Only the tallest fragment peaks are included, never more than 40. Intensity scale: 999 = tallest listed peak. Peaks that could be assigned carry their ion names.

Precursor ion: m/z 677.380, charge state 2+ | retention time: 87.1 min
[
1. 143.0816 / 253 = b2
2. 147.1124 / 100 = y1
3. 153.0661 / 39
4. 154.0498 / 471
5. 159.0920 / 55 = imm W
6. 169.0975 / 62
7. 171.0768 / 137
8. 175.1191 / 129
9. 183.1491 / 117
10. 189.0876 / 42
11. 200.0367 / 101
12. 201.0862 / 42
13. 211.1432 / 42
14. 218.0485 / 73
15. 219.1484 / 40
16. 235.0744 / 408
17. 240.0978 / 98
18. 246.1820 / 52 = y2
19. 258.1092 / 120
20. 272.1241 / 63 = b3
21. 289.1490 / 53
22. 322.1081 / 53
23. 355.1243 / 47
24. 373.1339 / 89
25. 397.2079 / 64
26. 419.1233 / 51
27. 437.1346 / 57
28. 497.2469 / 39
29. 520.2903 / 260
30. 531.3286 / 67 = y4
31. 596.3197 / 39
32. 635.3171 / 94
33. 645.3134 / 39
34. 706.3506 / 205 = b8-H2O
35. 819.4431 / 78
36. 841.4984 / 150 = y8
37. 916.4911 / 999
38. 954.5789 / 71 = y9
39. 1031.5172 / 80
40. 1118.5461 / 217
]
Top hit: AAEQLGGPVWVVK [0.99]
Bonds covered: 7 of 12 | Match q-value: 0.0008 | Protein: Succinate--CoA ligase [ADP-forming] subunit beta (sucC, Q1LR71) | Residues whose order the peaks leave open: G6-V9, W10-V11
Another precursor seems to contribute: SM(+15.99)SDPIADMLTR (2+, m/z 676.81): y1 175.1191, b2 235.0744, b3 322.1081, b4 437.1346, y4 520.2903, y5 635.3171, y7 819.4431, y8 916.4911, y9 1031.5172, y10 1118.5461

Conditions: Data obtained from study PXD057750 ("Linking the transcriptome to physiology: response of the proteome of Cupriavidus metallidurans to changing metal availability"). This sample is of Cupriavidus metallidurans CH34 origin. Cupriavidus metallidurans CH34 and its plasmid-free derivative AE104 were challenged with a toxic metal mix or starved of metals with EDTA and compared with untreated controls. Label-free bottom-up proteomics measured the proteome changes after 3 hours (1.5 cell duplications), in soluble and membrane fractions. Recorded for this sample: medium: Tris-buffered mineral salt medium with sodium gluconate. The digesting enzyme was trypsin. Setup: Orbitrap Exploris 480, HCD.